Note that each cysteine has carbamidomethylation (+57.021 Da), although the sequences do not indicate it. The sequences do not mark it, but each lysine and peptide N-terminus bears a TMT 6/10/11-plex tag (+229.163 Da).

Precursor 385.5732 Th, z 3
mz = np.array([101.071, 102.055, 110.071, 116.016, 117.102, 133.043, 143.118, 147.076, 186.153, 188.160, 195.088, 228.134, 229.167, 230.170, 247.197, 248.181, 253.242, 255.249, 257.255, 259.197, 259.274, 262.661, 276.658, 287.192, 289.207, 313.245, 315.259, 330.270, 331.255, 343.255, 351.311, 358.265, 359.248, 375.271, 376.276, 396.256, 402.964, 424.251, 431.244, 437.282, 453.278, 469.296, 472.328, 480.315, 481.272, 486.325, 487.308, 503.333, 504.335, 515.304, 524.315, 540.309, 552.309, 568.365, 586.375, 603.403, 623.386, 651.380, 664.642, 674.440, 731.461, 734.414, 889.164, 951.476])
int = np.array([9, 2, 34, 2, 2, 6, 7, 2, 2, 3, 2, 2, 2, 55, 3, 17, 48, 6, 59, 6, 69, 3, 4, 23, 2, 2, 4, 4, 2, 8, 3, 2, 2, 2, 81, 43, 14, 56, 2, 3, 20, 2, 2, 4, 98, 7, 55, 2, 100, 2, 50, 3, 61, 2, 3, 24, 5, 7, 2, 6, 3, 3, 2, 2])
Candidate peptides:
1. GHGAVQK	99%
PTMs: only the fixed ones
Precursor error: +0.4 ppm
Explained intensity: 71%
Residues whose order the peaks leave open: none
Marked peaks:
ion	m/z
Q immonium	101.071
H immonium	110.071
internal HG	195.088
internal VQ	228.134
tag ion	230.170
a1	259.197
b4²⁺	276.658
b1	287.192
y1-H2O	358.265
y1-NH3	359.248
y1	376.276
a2	396.256
b2	424.251
a3	453.278
b3	481.272
y2-H2O	486.325
y2-NH3	487.308
y2	504.335
a4	524.315
b4	552.309
y3-NH3	586.375
y3	603.403
a5	623.386
b5	651.380
y4	674.440
y5	731.461

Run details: The sample under study is from Mytilus galloprovincialis. The sample: run type: fraction series; material: gills; mixed conditions: control, solvent control (acetone) and TDCPP 10 µg/L at 7 and 28 days; extract: high pH reversed-phase peptide fraction; fraction: fraction 5. The proteins had been digested by trypsin. The mass spectrometer used for acquisition was LTQ Orbitrap Elite.